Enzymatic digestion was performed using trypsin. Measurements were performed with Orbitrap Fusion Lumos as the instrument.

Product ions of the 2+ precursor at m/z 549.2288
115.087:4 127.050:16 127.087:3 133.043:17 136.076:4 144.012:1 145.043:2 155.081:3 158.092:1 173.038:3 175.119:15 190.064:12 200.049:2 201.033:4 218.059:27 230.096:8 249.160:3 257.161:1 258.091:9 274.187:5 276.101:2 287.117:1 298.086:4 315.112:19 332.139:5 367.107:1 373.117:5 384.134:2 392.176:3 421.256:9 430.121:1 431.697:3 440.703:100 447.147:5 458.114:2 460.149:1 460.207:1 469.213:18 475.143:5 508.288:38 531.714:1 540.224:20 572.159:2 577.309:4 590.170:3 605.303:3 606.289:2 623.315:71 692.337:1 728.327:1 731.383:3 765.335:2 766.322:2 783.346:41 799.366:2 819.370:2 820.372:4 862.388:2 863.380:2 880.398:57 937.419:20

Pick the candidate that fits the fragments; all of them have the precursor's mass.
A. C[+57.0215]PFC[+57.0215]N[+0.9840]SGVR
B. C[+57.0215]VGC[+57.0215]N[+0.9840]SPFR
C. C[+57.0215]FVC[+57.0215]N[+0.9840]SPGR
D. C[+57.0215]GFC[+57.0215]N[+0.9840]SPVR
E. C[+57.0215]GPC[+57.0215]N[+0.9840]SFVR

Selected: E, C[+57.0215]GPC[+57.0215]N[+0.9840]SFVR. The b and y ion matches total 5 for A, 3 for B, 3 for C, 7 for D and 15 for E.

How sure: very strong, 99%
Fragment assignments:
  127.09 int GP-CO
  133.04 a1
  155.08 int GP
  158.09 y1-NH3
  175.12 y1
  190.06 a2
  200.05 b2-H2O
  218.06 b2
  230.10 int PC[+57.0215]-CO
  257.16 y2-NH3
  258.09 int PC[+57.0215]
  274.19 y2
  287.12 a3
  315.11 b3
  373.12 int PC[+57.0215]N[+0.9840]
  392.18 y6(2+)
  421.26 y3
  431.70 y7-H2O(2+)
  440.70 y7(2+)
  447.15 a4
  460.15 int PC[+57.0215]N[+0.9840]S
  460.21 y8-H2O(2+)
  469.21 y8(2+)
  475.14 b4
  508.29 y4
  540.22 precursor-H2O(2+)
  572.16 b5-H2O
  590.17 b5
  605.30 y5-H2O
  606.29 y5-NH3
  623.32 y5
  765.34 y6-H2O
  766.32 y6-NH3
  783.35 y6
  862.39 y7-H2O
  863.38 y7-NH3
  880.40 y7
  937.42 y8